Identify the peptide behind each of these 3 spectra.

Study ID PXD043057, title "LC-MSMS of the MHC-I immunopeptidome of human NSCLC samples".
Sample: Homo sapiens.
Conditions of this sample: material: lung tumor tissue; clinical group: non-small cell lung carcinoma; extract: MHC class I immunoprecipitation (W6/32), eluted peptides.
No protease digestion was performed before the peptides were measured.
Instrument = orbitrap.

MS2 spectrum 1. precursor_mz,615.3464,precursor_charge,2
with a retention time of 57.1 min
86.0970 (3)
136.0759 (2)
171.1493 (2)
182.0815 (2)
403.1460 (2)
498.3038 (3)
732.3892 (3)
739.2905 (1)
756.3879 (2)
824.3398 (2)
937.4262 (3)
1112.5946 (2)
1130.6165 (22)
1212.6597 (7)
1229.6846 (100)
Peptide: RLLDEEISRV
Certainty: fairly confident, 90%
Matched intensity: 73%
Residues the ladder does not order: R1-D4, I7-R9
Identified fragments: 86.0970 imm L/I; 498.3038 b4; 732.3892 y6; 756.3879 b6; 1112.5946 b9; 1229.6846 precursor

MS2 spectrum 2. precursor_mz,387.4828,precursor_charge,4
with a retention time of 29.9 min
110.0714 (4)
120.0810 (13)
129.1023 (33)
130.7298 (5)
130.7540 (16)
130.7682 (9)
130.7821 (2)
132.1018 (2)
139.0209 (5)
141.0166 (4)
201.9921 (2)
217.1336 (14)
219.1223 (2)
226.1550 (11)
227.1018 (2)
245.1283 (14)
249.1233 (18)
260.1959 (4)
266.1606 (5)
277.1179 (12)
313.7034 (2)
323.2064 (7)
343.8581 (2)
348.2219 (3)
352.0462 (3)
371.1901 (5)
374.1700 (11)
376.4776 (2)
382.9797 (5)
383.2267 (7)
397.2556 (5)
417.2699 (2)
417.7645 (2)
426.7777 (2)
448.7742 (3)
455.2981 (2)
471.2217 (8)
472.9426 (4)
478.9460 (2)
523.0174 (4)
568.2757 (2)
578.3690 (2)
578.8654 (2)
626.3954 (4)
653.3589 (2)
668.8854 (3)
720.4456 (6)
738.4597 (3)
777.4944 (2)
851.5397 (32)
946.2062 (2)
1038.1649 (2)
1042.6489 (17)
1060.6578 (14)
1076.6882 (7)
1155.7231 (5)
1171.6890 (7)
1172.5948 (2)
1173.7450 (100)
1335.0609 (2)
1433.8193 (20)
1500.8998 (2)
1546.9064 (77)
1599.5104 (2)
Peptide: PFEPPKPKTKHKL
Certainty: confident, 99%
Matched intensity: 67%
Residues the ladder does not order: P1-F2, P7-K8, T9-K10
Identified fragments: 110.0714 imm H; 120.0810 imm F; 132.1018 y1; 217.1336 a2; 226.1550 int. PK; 227.1018 int. EP; 245.1283 b2; 249.1233 int. FE-CO; 260.1959 y2; 266.1606 int. KH; 277.1179 int. FE; 313.7034 y5 2+; 323.2064 int. PPK; 374.1700 b3; 382.9797 precursor-H2O 4+; 383.2267 precursor-NH3 4+; 397.2556 y3; 417.2699 y7-H2O 2+; 417.7645 y7-NH3 2+; 455.2981 int. KPKT; 471.2217 b4; 568.2757 b5; 578.3690 y10-H2O 2+; 578.8654 y10-NH3 2+; 626.3954 y5; 720.4456 int. PKTKHK; 851.5397 y7; 1076.6882 y9; 1155.7231 y10-H2O; 1173.7450 y10; 1546.9064 precursor

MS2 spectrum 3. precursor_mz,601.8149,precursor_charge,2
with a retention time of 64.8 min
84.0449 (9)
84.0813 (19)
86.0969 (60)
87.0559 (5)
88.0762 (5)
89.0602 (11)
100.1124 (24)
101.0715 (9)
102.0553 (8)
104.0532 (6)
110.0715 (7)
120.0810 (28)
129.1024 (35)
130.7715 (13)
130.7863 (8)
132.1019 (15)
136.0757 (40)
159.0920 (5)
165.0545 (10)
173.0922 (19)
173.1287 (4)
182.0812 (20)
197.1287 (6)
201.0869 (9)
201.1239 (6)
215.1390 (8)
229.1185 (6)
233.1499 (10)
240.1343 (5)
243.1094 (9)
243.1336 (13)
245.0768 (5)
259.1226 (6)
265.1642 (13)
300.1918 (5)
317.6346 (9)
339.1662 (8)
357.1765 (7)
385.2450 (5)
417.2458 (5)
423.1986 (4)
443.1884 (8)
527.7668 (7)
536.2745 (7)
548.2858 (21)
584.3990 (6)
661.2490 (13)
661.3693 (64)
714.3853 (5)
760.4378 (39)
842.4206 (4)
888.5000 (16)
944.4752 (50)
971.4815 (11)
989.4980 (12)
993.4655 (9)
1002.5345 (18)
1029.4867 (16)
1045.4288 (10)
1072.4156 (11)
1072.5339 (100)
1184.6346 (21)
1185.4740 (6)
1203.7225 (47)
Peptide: AENQVLMERL
Certainty: confident, 99%
Matched intensity: 31%
Residues the ladder does not order: A1-E2, E8-R9
Identified fragments: 84.0449 imm E-H2O; 86.0969 imm L/I; 87.0559 imm N; 101.0715 imm Q; 102.0553 imm E; 104.0532 imm M; 132.1019 y1; 173.0922 a2; 201.0869 b2; 417.2458 y3; 443.1884 b4; 548.2858 y4; 661.3693 y5; 760.4378 y6; 888.5000 y7; 1002.5345 y8